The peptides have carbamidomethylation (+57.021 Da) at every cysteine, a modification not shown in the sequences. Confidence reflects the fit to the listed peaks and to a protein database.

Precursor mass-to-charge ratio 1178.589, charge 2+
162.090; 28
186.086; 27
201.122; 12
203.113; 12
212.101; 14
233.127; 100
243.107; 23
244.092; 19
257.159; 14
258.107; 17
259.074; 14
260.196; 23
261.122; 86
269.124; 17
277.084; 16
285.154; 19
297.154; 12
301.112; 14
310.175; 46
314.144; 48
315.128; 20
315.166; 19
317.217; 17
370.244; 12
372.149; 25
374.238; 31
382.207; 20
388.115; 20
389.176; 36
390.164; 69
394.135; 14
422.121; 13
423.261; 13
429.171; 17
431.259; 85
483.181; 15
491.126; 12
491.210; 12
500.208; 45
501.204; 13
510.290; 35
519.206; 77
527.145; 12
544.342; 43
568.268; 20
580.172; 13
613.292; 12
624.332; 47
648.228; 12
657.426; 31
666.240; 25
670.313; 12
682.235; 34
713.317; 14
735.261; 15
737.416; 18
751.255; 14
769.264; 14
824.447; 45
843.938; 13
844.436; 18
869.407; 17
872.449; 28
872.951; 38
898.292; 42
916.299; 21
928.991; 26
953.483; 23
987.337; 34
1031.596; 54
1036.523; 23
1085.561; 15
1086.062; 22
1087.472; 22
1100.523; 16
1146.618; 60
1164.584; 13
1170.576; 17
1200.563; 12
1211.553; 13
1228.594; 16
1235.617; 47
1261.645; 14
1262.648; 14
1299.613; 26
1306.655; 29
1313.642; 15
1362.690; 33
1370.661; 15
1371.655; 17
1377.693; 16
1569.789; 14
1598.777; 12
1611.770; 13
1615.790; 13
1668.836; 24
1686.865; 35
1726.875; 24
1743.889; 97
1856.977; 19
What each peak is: {"186.086": "int. AGG", "243.107": "int. GGQ", "244.092": "int. DAG", "258.107": "b3", "260.196": "y2", "269.124": "int. GPN", "285.154": "int. LGGG", "301.112": "int. DAGG", "314.144": "int. AGGQ", "315.128": "b4", "317.217": "y3", "372.149": "b5", "374.238": "y4", "382.207": "int. IGPN", "431.259": "y5", "483.181": "b6-NH3", "500.208": "b6", "544.342": "y6", "613.292": "b7", "657.426": "y7", "670.313": "b8", "843.938": "y15^2+", "844.436": "y15^2+ M+1", "872.449": "y16^2+", "872.951": "y16^2+ M+1", "928.991": "y17^2+", "1031.596": "y9", "1085.561": "y21^2+", "1086.062": "y21^2+ M+1", "1146.618": "y10", "1261.645": "y11", "1262.648": "y11 M+1", "1362.690": "y12", "1686.865": "y15", "1726.875": "y16-NH3", "1743.889": "y16", "1856.977": "y17"}
Best hit: ADAGGQIGPNLTDDRW[Dioxidation]ILGGGIK
Estimated probability: 0.85
Next best: nothing close
Mods: dioxidation on W16; Chemical formula: C101H162N30O35; Calculated mass: 2355.1819 Da; Backbone bonds with an ion: 17 of 22; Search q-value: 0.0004; Organism: Flavobacterium johnsoniae; Measured neutral mass: 2355.163 Da

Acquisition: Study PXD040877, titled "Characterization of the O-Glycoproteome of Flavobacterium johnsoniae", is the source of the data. The analysed material came from Flavobacterium johnsoniae UW101. Conditions of this sample: strain: UW101; material: soluble fraction; extract: SDS-PAGE gel bands, trypsin digest. Proteolytic enzyme: trypsin. Acquired on Orbitrap Fusion Lumos.